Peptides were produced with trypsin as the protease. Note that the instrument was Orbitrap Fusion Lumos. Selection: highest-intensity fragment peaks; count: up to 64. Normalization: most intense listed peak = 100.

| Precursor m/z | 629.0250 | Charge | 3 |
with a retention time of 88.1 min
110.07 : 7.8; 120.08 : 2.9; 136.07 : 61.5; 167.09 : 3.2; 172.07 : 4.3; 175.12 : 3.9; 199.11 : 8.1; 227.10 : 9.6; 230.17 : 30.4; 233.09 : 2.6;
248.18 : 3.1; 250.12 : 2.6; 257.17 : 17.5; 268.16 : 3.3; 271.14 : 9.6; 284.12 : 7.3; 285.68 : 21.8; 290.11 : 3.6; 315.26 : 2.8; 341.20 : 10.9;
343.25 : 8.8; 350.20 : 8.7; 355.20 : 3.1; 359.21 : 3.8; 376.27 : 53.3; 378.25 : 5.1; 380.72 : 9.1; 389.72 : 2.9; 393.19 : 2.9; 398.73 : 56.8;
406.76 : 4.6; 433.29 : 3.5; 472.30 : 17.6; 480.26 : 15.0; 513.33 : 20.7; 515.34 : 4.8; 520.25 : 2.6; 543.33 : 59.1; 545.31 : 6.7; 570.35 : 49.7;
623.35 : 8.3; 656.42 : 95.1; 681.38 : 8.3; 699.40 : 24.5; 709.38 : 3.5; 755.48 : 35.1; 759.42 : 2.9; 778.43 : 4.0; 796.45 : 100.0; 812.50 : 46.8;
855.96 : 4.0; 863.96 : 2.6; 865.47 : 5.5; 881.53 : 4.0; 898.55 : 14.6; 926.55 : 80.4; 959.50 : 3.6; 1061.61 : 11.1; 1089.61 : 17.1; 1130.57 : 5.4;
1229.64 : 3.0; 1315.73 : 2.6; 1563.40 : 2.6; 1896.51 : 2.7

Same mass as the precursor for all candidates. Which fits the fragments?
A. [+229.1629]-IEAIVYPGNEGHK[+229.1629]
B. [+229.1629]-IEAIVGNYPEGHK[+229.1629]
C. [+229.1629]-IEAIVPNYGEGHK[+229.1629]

Pick B, [+229.1629]-IEAIVGNYPEGHK[+229.1629]. Compare the matched b and y ions: 15 for A, 21 for B and 15 for C.

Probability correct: 99%
What each peak is:
y1+: 376.27
y2+: 513.33
y2++: 257.17
y3+: 570.35
y3++: 285.68
y4+: 699.40
y4++: 350.20
y5+: 796.45
y5++: 398.73
y6+: 959.50
y6++: 480.26
y8+: 1130.57
y9+: 1229.64
b1+: 343.25
b2+: 472.30
b3+: 543.33
b4+: 656.42
b5+: 755.48
b6+: 812.50
b7+: 926.55
b8+: 1089.61
y4-H2O+: 681.38
y4-H2O++: 341.20
y5-H2O+: 778.43
y5-H2O++: 389.72
a1+: 315.26
a3+: 515.34
a7+: 898.55
a8+: 1061.61
precursor-NH3+++: 623.35
int(GN): 172.07
int(PE-CO): 199.11
int(PE): 227.10
int(VGN): 271.14
int(PEG): 284.12
imm H: 110.07
imm Y: 136.07
intact tag: 230.17